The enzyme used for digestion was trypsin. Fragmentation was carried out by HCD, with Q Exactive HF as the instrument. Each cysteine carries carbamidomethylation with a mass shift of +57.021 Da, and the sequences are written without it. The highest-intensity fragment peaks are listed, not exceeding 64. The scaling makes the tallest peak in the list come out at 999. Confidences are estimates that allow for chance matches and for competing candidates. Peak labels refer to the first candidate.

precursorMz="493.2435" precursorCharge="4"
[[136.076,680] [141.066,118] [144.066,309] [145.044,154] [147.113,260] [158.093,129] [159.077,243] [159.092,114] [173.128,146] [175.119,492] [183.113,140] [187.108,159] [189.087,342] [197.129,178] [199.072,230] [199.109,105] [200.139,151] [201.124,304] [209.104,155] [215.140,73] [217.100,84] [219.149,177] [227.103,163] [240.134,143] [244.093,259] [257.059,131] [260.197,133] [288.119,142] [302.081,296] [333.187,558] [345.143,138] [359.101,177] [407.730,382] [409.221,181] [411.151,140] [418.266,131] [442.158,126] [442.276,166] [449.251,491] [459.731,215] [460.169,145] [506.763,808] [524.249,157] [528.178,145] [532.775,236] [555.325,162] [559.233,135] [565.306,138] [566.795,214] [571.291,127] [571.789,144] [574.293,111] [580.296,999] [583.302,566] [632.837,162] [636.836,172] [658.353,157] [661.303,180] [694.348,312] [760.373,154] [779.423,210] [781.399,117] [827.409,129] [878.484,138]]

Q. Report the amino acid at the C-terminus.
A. Lysine [K].

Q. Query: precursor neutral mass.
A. The neutral mass is 1968.945 Da, from (m/z − 1.00728) × 4.

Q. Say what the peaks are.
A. 147.113 -> y1, 260.197 -> y2, 418.266 -> y4, 555.325 -> y5, 779.423 -> y7, 878.484 -> y8, 532.775 -> y10²⁺, 583.302 -> y11²⁺, 632.837 -> y12²⁺, 345.143 -> b4, 460.169 -> b5, 559.233 -> b6, 201.124 -> y4-NH3²⁺, 574.293 -> y11-H2O²⁺, 199.072 -> b2-H2O, 442.158 -> b5-H2O, 189.087 -> a2, 244.093 -> int(GAD), 288.119 -> int(TGE), 409.221 -> int(HSAL)

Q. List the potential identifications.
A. DTGADVFVTGEVSHHSALK - almost certain

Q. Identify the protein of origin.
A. Uncharacterized protein (BJF96_g4986, A0AA44WL44), residues 228 to 246; number of other genes with the same peptide: 1.

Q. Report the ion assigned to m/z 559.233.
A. Ion b6 is the peak at m/z 559.233: the first 6 residues (DTGADV), charge 1+.

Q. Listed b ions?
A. b4, b5 and b6.